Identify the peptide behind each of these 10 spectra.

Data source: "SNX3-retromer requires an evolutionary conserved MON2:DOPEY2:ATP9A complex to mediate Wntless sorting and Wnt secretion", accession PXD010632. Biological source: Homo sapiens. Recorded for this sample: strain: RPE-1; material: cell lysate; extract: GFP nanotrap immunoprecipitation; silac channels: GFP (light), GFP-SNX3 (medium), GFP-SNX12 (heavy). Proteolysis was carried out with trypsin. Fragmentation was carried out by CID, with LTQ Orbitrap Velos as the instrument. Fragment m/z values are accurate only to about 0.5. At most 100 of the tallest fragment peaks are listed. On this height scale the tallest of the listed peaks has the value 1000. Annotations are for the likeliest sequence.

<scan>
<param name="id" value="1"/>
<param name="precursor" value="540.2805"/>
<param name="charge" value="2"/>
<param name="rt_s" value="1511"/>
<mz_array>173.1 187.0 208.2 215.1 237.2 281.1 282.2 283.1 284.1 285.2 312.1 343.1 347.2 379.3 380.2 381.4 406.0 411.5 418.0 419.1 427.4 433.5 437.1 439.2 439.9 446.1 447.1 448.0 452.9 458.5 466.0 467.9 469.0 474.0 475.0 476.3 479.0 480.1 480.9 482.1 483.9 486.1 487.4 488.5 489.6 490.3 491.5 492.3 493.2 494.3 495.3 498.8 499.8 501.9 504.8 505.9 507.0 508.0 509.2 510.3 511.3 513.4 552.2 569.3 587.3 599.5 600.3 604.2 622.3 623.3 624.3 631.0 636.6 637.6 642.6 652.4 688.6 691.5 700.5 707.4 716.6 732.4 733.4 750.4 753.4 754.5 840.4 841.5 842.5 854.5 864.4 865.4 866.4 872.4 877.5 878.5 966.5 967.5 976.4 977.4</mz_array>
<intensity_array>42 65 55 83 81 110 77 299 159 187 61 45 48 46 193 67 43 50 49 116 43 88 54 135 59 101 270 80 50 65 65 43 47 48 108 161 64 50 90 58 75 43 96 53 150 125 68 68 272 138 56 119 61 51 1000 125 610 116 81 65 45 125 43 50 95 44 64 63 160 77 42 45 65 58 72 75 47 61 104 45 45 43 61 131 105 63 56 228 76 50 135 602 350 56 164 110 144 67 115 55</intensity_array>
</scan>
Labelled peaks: 865.4 is y8+; 866.4 is y8+ M+1; 493.2 is y5+; 380.2 is y4+; 476.3 is y5-NH3+; 622.3 is y6+; 966.5 is y9+; 750.4 is y7+; 700.5 is b6+; 587.3 is b5+; 433.5 is y8++; 215.1 is b2+; 623.3 is y6+ M+1; 381.4 is y4+ M+1; 967.5 is y9+ M+1; 187.0 is a2+; 733.4 is y7-NH3+; 312.1 is b3-H2O+; 872.4 is b8+; 208.2 is y2+; 854.5 is b8-H2O+; 569.3 is b5-H2O+; 732.4 is y7-H2O+
Putative peptide: LTDQEIGDGK(+4.03) (99%)
Modifications: a SILAC label on K10; Chemical formula: C44H70[2H]4N12O19; Share of listed intensity explained: 28%; Cleavages seen: 7 of 9; Protein match: Brefeldin A-inhibited guanine nucleotide-exchange protein 2 (ARFGEF2, Q9Y6D5); Organism: Homo sapiens

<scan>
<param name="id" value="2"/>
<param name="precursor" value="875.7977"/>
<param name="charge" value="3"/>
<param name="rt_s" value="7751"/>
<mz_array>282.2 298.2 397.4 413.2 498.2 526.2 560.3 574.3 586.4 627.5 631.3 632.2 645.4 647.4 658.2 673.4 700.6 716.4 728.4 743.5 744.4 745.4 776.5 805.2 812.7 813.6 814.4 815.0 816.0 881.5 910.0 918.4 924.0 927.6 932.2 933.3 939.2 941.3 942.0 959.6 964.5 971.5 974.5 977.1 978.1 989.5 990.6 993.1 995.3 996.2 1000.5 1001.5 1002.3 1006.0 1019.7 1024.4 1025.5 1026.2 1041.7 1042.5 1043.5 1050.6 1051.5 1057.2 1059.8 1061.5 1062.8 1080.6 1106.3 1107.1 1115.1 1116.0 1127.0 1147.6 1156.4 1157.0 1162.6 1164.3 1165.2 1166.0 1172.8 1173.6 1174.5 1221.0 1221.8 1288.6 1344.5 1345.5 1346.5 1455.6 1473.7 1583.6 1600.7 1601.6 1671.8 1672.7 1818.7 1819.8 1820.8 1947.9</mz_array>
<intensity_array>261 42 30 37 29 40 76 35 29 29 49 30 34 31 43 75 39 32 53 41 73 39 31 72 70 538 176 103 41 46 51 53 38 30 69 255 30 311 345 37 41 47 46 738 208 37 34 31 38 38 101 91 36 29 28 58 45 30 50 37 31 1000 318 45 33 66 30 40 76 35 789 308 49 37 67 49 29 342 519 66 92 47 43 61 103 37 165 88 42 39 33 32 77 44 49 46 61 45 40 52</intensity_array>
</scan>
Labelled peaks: 1050.6 is y18++; 1115.1 is y19++ or b20++; 977.1 is y17++; 813.6 is y14++; 1164.3 is y20++ or b21-NH3++; 941.3 is y16++; 282.2 is y2+; 933.3 is y16-NH3++; 1000.5 is b9+; 1172.8 is b21++; 673.4 is b6+; 744.4 is b7+; 728.4 is y12++; 298.2 is b3+; 526.2 is b5+; 745.4 is b7+ M+1; 1455.6 is y12+; 647.4 is y5+
Putative peptide: AIIVEFAQQGLNAALFYENK(+8.01)DPR(+10.01) (99%)
Modifications: a heavy SILAC label on K20 and a heavy SILAC label on R23; Chemical formula: C107[13C]12H183N25[15N]6O35; Share of listed intensity explained: 47%; Cleavages seen: 8 of 22; Protein match: Eukaryotic translation initiation factor 5B (EIF5B, O60841); Organism: Homo sapiens

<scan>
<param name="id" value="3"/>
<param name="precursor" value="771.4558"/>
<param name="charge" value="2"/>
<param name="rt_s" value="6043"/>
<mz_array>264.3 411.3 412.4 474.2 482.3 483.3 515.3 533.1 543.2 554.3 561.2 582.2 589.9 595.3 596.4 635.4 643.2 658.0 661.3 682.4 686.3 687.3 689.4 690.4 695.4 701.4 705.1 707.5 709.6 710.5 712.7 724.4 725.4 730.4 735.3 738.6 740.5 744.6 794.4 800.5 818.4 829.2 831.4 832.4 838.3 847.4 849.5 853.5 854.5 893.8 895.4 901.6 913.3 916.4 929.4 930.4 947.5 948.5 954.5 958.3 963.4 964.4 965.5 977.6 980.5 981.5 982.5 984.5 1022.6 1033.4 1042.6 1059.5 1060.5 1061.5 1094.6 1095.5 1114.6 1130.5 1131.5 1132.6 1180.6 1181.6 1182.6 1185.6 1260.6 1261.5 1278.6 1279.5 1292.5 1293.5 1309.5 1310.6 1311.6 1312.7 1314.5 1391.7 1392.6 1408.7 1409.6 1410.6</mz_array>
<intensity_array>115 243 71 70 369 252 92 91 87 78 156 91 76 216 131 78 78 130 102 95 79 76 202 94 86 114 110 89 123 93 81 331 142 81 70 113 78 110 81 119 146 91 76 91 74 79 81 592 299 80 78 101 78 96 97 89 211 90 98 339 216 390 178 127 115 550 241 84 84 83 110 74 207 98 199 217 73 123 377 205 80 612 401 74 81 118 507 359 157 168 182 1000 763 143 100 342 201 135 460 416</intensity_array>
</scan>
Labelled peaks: 1310.6 is y11+; 1311.6 is y11+ M+1; 1181.6 is y10+; 853.5 is y7+; 981.5 is y8+; 1278.6 is b11+; 1409.6 is y12+; 1410.6 is y12+ M+1; 1182.6 is y10+ M+1; 964.4 is y8-NH3+; 1131.5 is b10+; 482.3 is y4+; 1279.5 is b11+ M+1; 1391.7 is b12+; 724.4 is y6+; 854.5 is y7+ M+1; 411.3 is y3+; 982.5 is y8+ M+1; 595.3 is y5+; 947.5 is b8+; 1060.5 is b9+; 1132.6 is b10+ M+1; 689.4 is b6+; 1392.6 is b12+ M+1; 1094.6 is y9+; 965.5 is y8-NH3+ M+1; 561.2 is b5+; 818.4 is b7+; 725.4 is y6+ M+1; 800.5 is b7-H2O+; 1042.6 is b9-H2O+; 661.3 is a6+; 1061.5 is b9+ M+1; 929.4 is b8-H2O+; 690.4 is b6+ M+1; 948.5 is b8+ M+1; 543.2 is b5-H2O+; 1260.6 is b11-H2O+; 1114.6 is b10-NH3+; 412.4 is y3+ M+1; 474.2 is b8++
Putative peptide: K(+4.03)VESLQEEIAFLK(+4.03) (99%)
Modifications: a SILAC label on K1 and a SILAC label on K13; Chemical formula: C70H108[2H]8N16O22; Share of listed intensity explained: 64%; Cleavages seen: 12 of 12; Protein match: Vimentin (VIM, P08670); Organism: Homo sapiens

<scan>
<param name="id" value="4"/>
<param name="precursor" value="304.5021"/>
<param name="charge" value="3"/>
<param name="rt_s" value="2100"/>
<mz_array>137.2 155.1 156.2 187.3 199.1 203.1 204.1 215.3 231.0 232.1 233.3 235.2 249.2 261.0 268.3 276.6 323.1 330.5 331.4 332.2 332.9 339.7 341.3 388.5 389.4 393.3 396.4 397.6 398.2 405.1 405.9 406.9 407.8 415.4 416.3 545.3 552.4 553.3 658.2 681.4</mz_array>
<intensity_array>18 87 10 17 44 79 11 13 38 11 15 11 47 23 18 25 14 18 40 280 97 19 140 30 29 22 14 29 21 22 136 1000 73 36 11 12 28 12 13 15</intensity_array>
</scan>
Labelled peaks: 406.9 is y6++; 332.2 is a3+ or y5-H2O++; 341.3 is y5++; 155.1 is y1+; 203.1 is a2+; 249.2 is b4++; 231.0 is b2+; 415.4 is y3+; 552.4 is y4+; 276.6 is y4++; 681.4 is y5+; 553.3 is y4+ M+1; 416.3 is y3+ M+1
Putative peptide: VMEHFIK(+8.01) (99%)
Modifications: a heavy SILAC label on K7; Chemical formula: C36[13C]6H66N8[15N]2O10S; Share of listed intensity explained: 70%; Cleavages seen: 5 of 6; Protein match: Endoplasmic reticulum chaperone BiP (HSPA5, P11021); Organism: Homo sapiens

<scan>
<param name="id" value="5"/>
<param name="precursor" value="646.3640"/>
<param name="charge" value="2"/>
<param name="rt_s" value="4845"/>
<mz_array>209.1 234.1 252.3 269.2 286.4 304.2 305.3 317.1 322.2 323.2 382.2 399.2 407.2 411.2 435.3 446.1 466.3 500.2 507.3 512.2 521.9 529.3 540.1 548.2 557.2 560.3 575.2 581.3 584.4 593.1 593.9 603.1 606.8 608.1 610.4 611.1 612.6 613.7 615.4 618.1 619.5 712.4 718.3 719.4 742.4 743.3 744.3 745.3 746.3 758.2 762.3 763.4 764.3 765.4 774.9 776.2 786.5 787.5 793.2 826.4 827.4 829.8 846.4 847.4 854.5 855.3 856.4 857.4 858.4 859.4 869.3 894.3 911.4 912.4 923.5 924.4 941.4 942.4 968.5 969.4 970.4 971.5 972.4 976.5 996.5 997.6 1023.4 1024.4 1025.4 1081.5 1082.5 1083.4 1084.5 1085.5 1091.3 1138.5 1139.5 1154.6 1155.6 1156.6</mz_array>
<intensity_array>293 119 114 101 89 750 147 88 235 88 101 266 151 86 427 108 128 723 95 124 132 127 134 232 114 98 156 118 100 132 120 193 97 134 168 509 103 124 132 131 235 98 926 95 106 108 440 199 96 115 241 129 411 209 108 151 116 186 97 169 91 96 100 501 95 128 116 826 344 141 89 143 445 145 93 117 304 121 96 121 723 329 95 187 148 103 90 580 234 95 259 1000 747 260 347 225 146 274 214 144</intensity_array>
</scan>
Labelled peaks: 1083.4 is y9+; 857.4 is y7+; 304.2 is b3-H2O+; 1084.5 is y9+ M+1; 970.4 is y8+; 744.3 is y6+; 435.3 is b4+; 858.4 is y7+ M+1; 971.5 is y8+ M+1; 941.4 is b8+; 209.1 is b2+; 1154.6 is y10+; 322.2 is b3+; 548.2 is b5+; 1155.6 is y10+ M+1; 745.3 is y6+ M+1; 826.4 is b7+; 407.2 is a4+; 466.3 is y4+; 942.4 is b8+ M+1; 581.3 is y5+; 827.4 is b7+ M+1
Putative peptide: HALIIYDDLSK(+4.03) (99%)
Modifications: a SILAC label on K11; Chemical formula: C59H90[2H]4N14O18; Share of listed intensity explained: 37%; Cleavages seen: 8 of 10; Protein match: ATP synthase F(1) complex subunit alpha, mitochondrial (ATP5F1A, P25705); Organism: Homo sapiens

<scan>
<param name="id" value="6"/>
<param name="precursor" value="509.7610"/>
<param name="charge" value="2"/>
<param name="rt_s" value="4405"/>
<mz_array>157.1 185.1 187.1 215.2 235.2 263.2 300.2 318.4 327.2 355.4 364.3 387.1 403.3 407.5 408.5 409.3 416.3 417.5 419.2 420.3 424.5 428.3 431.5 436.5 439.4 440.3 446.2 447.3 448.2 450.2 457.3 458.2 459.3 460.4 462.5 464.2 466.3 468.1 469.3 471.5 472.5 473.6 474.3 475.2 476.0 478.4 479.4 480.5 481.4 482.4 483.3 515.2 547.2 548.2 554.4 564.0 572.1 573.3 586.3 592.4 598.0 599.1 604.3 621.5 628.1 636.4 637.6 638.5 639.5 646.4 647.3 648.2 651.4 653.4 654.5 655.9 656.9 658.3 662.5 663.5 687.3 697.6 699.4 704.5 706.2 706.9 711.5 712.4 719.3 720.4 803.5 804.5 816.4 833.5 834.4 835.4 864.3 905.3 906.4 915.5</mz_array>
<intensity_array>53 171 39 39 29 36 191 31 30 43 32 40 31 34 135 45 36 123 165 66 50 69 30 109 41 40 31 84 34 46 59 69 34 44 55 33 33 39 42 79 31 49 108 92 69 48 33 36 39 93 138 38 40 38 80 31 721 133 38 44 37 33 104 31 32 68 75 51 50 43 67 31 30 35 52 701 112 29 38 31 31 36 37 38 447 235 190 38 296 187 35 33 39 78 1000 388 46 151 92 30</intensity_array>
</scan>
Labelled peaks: 834.4 is y7+; 572.1 is y5+; 835.4 is y7+ M+1; 719.3 is y6+; 300.2 is b3+; 185.1 is b2+; 419.2 is a4+; 905.3 is y8+; 906.4 is y8+ M+1; 447.3 is b4+; 157.1 is a2+; 864.3 is b8+; 816.4 is y7-H2O+; 515.2 is y4+; 448.2 is b4+ M+1
Putative peptide: LADFGSC(+57.02)LK(+8.01) (99%)
Modifications: carbamidomethylation on C7 and a heavy SILAC label on K9; Chemical formula: C38[13C]6H71N9[15N]2O14S; Share of listed intensity explained: 37%; Cleavages seen: 6 of 8

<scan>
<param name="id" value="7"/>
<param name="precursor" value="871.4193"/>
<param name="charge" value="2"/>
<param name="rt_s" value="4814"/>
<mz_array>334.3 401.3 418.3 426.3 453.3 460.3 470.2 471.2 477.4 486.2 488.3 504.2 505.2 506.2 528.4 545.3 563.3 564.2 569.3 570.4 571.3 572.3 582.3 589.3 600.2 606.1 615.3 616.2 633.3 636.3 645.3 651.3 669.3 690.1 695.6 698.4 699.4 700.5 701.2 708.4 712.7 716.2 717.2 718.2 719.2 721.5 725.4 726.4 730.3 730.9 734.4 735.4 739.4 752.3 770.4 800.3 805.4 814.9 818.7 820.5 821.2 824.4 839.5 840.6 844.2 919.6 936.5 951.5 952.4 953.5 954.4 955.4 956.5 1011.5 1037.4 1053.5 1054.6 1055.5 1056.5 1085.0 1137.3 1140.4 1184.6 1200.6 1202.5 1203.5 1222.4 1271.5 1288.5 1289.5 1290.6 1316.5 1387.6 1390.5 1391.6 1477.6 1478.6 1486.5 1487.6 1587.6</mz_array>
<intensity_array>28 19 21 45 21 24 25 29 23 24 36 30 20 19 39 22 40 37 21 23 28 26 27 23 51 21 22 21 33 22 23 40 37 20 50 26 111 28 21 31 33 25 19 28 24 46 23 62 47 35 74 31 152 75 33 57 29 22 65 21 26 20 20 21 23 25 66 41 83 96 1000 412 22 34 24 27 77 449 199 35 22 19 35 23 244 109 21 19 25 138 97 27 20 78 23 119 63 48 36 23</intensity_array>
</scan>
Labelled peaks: 954.4 is y8+; 1055.5 is y9+; 955.4 is y8+ M+1; 1202.5 is y10+; 1056.5 is y9+ M+1; 739.4 is y13++; 1289.5 is y11+; 1477.6 is y13+; 1203.5 is y10+ M+1; 1290.6 is y11+ M+1; 1478.6 is y13+ M+1; 726.4 is y6+; 1486.5 is b13+; 426.3 is y4+; 563.3 is y5+; 1487.6 is b13+ M+1; 708.4 is y6-H2O+; 1316.5 is b11+; 1037.4 is y9-H2O+; 1587.6 is b14+; 545.3 is y5-H2O+; 1387.6 is b12+; 1271.5 is y11-H2O+
Putative peptide: TYSTSFTPMYHAVTK(+8.01) (99%)
Modifications: a heavy SILAC label on K15; Chemical formula: C73[13C]6H116N16[15N]2O24S; Share of listed intensity explained: 56%; Cleavages seen: 11 of 14; Protein match: Glutathione reductase, mitochondrial (GSR, P00390); Organism: Homo sapiens

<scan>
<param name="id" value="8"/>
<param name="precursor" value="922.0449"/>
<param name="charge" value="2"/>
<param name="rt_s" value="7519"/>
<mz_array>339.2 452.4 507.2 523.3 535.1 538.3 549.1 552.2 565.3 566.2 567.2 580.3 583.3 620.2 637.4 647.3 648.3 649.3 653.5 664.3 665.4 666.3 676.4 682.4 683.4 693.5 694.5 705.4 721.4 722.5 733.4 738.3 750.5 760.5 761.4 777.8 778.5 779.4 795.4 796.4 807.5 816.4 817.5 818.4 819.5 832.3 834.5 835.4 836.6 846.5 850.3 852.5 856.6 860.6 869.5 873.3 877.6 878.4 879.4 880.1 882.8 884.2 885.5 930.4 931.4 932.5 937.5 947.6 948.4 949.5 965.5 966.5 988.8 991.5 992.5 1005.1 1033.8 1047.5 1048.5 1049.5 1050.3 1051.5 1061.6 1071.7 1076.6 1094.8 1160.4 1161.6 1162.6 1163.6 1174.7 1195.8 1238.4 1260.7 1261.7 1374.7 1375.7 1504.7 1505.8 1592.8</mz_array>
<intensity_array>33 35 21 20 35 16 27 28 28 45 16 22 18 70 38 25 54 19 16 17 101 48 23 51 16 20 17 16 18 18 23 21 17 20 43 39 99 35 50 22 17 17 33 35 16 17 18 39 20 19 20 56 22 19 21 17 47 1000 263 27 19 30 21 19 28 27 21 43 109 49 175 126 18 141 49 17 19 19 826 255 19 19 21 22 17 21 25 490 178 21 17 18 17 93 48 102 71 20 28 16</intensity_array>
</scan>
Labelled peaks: 878.4 is y8+; 1048.5 is y10+; 1161.6 is y11+; 879.4 is y8+ M+1; 1049.5 is y10+ M+1; 1162.6 is y11+ M+1; 965.5 is b10+; 991.5 is y9+; 966.5 is b10+ M+1; 948.4 is b10-NH3+; 1374.7 is y13+; 665.4 is b7-NH3+; 778.5 is b8-NH3+; 1260.7 is y12+; 1375.7 is y13+ M+1; 852.5 is b9+; 682.4 is b7+; 795.4 is b8+; 949.5 is b10-NH3+ M+1; 992.5 is y9+ M+1; 666.3 is b7-NH3+ M+1; 566.2 is b6-NH3+; 947.6 is b10-H2O+; 835.4 is b9-NH3+; 779.4 is b8-NH3+ M+1; 676.4 is y6-H2O+; 796.4 is b8+ M+1; 937.5 is a10+; 1504.7 is b15+; 836.6 is b9-NH3+ M+1; 567.2 is b6-NH3+ M+1; 683.4 is b7+ M+1
Putative peptide: INAGLNVIGIPSEIISPK(+8.01) (99%)
Modifications: a heavy SILAC label on K18; Chemical formula: C77[13C]6H143N19[15N]2O25; Share of listed intensity explained: 74%; Cleavages seen: 7 of 17; Protein match: Pyruvate dehydrogenase phosphatase regulatory subunit, mitochondrial (PDPR, Q8NCN5); Organism: Homo sapiens

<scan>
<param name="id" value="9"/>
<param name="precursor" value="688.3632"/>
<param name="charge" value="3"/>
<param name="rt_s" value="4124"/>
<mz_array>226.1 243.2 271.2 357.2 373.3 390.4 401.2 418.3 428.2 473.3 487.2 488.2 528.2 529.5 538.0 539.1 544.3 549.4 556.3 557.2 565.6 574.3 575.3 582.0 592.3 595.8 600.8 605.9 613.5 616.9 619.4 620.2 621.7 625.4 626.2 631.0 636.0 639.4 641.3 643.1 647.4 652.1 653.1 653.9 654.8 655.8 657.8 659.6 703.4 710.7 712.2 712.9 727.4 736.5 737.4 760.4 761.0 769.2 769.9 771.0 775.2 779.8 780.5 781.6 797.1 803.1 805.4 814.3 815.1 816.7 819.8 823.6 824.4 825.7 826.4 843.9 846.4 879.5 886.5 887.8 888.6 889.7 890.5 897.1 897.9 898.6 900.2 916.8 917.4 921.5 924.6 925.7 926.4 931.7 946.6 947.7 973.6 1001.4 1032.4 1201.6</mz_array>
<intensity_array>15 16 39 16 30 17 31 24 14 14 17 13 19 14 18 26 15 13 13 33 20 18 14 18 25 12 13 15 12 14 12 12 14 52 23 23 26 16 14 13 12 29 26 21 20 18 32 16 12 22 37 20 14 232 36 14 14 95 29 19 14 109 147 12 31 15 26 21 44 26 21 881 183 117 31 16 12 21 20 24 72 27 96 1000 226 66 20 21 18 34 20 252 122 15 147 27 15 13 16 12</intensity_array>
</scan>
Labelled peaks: 897.1 is y18++; 823.6 is y17++; 736.5 is y15++; 825.7 is b17-H2O++; 779.8 is y16++; 898.6 is b19++; 271.2 is b3+; 401.2 is b4-NH3+; 592.3 is b6+; 418.3 is b4+
Putative peptide: GNVFSSPTAAGTPNK(+8.01)ETAGLK(+8.01) (90%)
Modifications: a heavy SILAC label on K15 and a heavy SILAC label on K21; Chemical formula: C76[13C]12H143N21[15N]4O31; Share of listed intensity explained: 46%; Cleavages seen: 5 of 20; Protein match: Caldesmon (CALD1, Q05682); Organism: Homo sapiens

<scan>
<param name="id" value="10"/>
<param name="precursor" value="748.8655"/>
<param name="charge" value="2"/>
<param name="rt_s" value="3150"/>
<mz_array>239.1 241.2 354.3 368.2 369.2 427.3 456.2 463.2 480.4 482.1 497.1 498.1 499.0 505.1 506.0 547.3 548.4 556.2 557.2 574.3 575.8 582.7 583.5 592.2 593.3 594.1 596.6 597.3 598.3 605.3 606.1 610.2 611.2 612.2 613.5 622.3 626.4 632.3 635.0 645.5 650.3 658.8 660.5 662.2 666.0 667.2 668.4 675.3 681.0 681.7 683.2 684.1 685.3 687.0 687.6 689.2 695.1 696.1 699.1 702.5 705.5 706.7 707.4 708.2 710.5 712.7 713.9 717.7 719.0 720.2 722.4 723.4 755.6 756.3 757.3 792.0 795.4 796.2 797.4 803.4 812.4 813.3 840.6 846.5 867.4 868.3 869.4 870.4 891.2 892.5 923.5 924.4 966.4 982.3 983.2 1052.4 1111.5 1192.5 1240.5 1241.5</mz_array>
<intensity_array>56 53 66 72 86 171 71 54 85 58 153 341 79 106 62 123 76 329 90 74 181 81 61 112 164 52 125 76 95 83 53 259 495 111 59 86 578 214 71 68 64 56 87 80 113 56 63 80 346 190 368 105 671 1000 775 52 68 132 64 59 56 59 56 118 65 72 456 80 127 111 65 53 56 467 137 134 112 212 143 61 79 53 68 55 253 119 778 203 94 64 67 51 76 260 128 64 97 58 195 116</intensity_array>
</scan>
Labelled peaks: 869.4 is y7+; 685.3 is y5+; 611.2 is b5-NH3+; 756.3 is y6+; 498.1 is b4-NH3+; 556.2 is y4+; 982.3 is y8+; 610.2 is b5-H2O+; 870.4 is y7+ M+1; 1240.5 is y10+; 497.1 is b4-H2O+; 757.3 is y6+ M+1; 983.2 is y8+ M+1; 1241.5 is y10+ M+1; 795.4 is b7-NH3+; 612.2 is b5-NH3+ M+1; 1111.5 is y9+; 557.2 is y4+ M+1; 499.0 is b4-NH3+ M+1; 812.4 is b7+; 368.2 is b3-H2O+; 923.5 is b8-H2O+; 1052.4 is b9-H2O+; 239.1 is b2-H2O+; 813.3 is b7+ M+1
Putative peptide: QQEELLAEENQR(+10.01) (99%)
Modifications: a heavy SILAC label on R12; Chemical formula: C54[13C]6H99N15[15N]4O25; Share of listed intensity explained: 36%; Cleavages seen: 7 of 11; Protein match: Plectin (PLEC, Q15149); Organism: Homo sapiens